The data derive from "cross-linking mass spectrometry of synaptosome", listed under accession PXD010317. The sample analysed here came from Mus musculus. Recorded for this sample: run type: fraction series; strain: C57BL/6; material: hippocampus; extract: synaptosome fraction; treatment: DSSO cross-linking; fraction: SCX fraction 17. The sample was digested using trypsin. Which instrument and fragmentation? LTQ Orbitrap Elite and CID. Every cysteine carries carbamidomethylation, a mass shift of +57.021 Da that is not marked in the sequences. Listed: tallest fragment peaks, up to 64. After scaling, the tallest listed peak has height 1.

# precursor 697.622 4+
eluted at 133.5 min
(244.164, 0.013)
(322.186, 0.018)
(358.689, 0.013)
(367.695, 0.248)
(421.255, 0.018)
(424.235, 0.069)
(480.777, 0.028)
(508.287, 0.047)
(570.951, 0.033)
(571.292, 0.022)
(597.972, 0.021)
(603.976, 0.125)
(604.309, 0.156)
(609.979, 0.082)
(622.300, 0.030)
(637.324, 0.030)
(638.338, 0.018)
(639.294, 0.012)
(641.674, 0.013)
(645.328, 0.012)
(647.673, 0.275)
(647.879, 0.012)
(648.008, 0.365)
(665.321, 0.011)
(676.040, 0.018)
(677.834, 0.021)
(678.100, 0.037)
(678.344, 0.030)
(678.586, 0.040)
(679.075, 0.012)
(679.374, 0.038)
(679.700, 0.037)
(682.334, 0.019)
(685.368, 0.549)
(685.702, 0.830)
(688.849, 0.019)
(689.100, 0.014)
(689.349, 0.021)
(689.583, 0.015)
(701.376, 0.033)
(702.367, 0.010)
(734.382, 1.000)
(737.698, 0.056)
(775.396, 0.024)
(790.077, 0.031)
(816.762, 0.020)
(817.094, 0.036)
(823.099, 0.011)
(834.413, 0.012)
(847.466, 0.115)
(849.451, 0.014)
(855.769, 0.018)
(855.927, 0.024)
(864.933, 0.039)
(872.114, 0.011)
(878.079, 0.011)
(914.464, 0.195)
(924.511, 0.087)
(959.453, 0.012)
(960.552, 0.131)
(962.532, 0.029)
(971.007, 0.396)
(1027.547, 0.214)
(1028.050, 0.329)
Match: YEALRGERPPDLETTVILPESVFR - 90%
Mods: none | Elemental formula: C125H199N33O39 | Calculated monoisotopic mass: 2786.4603 Da | Cleavages seen: 8 of 23 | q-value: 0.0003 | Protein match: Cadherin EGF LAG seven-pass G-type receptor 2 (Celsr2, Q9R0M0) | Taxon: Mus musculus | Residues the ladder does not order: Y1-T15, F23-R24
Peak annotations:
(244.164, 0.013) "n/a"
(322.186, 0.018) "y2"
(358.689, 0.013) "y6-18^2+"
(367.695, 0.248) "y6^2+"
(421.255, 0.018) "y3"
(424.235, 0.069) "y7^2+"
(480.777, 0.028) "y8^2+"
(508.287, 0.047) "y4"
(570.951, 0.033) "n/a"
(571.292, 0.022) "n/a"
(597.972, 0.021) "n/a"
(603.976, 0.125) "n/a"
(604.309, 0.156) "n/a"
(609.979, 0.082) "b16^3+"
(622.300, 0.030) "n/a"
(637.324, 0.030) "y5"
(638.338, 0.018) "n/a"
(639.294, 0.012) "n/a"
(641.674, 0.013) "n/a"
(645.328, 0.012) "n/a"
(647.673, 0.275) "b17^3+"
(647.879, 0.012) "n/a"
(648.008, 0.365) "b17^3+ iso1"
(665.321, 0.011) "n/a"
(676.040, 0.018) "n/a"
(677.834, 0.021) "n/a"
(678.100, 0.037) "n/a"
(678.344, 0.030) "n/a"
(678.586, 0.040) "n/a"
(679.075, 0.012) "n/a"
(679.374, 0.038) "n/a"
(679.700, 0.037) "n/a"
(682.334, 0.019) "n/a"
(685.368, 0.549) "b18^3+"
(685.702, 0.830) "b18^3+ iso1"
(688.849, 0.019) "n/a"
(689.100, 0.014) "n/a"
(689.349, 0.021) "n/a"
(689.583, 0.015) "n/a"
(701.376, 0.033) "n/a"
(702.367, 0.010) "n/a"
(734.382, 1.000) "y6"
(737.698, 0.056) "n/a"
(775.396, 0.024) "n/a"
(790.077, 0.031) "n/a"
(816.762, 0.020) "n/a"
(817.094, 0.036) "n/a"
(823.099, 0.011) "n/a"
(834.413, 0.012) "n/a"
(847.466, 0.115) "y7"
(849.451, 0.014) "y15-18^2+"
(855.769, 0.018) "n/a"
(855.927, 0.024) "b15-18^2+"
(864.933, 0.039) "b15^2+"
(872.114, 0.011) "n/a"
(878.079, 0.011) "n/a"
(914.464, 0.195) "b16^2+"
(924.511, 0.087) "n/a"
(959.453, 0.012) "n/a"
(960.552, 0.131) "y8"
(962.532, 0.029) "n/a"
(971.007, 0.396) "b17^2+"
(1027.547, 0.214) "b18^2+"
(1028.050, 0.329) "b18^2+ iso1"